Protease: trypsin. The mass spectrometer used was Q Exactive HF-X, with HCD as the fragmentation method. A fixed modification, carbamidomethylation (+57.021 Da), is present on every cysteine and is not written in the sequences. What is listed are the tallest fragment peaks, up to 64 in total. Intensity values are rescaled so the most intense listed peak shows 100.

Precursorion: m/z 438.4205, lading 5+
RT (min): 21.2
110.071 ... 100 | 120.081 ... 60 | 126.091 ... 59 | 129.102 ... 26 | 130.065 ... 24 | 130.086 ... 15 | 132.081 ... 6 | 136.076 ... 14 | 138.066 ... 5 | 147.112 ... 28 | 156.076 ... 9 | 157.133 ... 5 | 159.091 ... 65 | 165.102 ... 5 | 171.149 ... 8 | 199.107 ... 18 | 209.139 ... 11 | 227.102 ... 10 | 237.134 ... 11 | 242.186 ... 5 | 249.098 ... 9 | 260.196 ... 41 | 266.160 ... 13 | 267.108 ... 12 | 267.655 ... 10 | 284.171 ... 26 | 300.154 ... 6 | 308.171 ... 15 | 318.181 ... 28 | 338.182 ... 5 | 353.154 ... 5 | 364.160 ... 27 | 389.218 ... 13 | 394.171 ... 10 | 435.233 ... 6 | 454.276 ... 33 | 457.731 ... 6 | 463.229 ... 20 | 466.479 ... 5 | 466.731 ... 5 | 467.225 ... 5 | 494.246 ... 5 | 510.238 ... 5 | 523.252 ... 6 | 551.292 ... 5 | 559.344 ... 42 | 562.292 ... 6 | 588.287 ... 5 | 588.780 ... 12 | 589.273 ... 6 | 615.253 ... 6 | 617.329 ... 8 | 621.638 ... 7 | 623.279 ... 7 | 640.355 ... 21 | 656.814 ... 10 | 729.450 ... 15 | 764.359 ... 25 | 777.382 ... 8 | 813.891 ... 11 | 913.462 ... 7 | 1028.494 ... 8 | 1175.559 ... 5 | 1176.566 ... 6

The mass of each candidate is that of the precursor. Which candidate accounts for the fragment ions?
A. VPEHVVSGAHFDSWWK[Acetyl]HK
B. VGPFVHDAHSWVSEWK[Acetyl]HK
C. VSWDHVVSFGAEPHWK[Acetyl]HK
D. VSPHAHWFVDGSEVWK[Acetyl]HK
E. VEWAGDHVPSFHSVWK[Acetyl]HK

A.

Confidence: confident
Peak assignments: 147.11 y1, 284.17 y2, 454.28 y3, 640.36 y4, 913.46 y6, 1028.49 y7, 1175.56 y8, 588.29 y8²⁺, 656.81 y9²⁺, 764.36 y12²⁺, 813.89 y13²⁺, 621.64 y15³⁺, 463.23 b4, 562.29 b5, 129.10 y1-H2O, 130.09 y1-NH3, 266.16 y2-H2O, 435.23 a4, 199.11 int PE-CO, 209.14 int HV-CO, 227.10 int PE, 237.13 int HV, 249.10 int EH-H2O, 267.11 int EH, 308.17 int K[Acetyl]H, 353.15 int SGAH, 364.16 int PEH, 110.07 H immonium, 120.08 F immonium, 126.09 K(ac)-NH3 immonium, 159.09 W immonium, 1176.57 y8 13C